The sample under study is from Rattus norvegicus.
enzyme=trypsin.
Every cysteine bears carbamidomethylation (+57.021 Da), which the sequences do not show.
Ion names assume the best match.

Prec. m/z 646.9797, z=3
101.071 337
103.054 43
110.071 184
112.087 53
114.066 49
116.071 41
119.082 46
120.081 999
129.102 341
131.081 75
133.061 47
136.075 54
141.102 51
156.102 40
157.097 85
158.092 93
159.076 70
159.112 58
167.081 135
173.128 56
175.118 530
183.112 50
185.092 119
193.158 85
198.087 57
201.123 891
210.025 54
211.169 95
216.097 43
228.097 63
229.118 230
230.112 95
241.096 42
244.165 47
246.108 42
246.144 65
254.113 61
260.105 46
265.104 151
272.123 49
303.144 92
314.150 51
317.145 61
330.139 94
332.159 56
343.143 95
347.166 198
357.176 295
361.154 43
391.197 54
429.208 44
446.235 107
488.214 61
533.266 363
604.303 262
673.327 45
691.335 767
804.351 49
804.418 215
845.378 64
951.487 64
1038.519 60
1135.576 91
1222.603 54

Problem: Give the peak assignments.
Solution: 175.118 [y1 +R], 347.166 [y3 +GD], 446.235 [y4 +V], 533.266 [y5 +S], 604.303 [y6 +A], 691.335 [y7 +S], 804.418 [y8 +L], 951.487 [y9 +F], 1038.519 [y10 +S], 1135.576 [y11 +P], 1222.603 [y12 +S], 229.118 [b2 +DI], 357.176 [b3 +Q], 488.214 [b4 +M], 804.351 [b7 +TQS], 158.092 [y1-NH3], 330.139 [y3-NH3], 429.208 [y4-NH3], 673.327 [y7-H2O], 201.123 [a2], 129.102 [int. VG-CO], 131.081 [int. SA-CO], 157.097 [int. VG], 159.076 [int. SA], 167.081 [int. SP-H2O], 185.092 [int. SP], 198.087 [int. QS-H2O], 216.097 [int. QS], 228.097 [int. SAS-H2O], 230.112 [int. TQ], 246.108 [int. SAS], 254.113 [int. SPS-H2O], 260.105 [int. QM], 272.123 [int. SPS], 314.150 [int. PSF-H2O], 317.145 [int. TQS], 332.159 [int. PSF], 343.143 [int. QMT-H2O], 361.154 [int. QMT], 101.071 [immonium Q], 112.087 [immonium R-NH3], 120.081 [immonium F]

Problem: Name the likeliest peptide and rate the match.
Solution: DIQMTQSPSFLSASVGDR (prob. 0.99)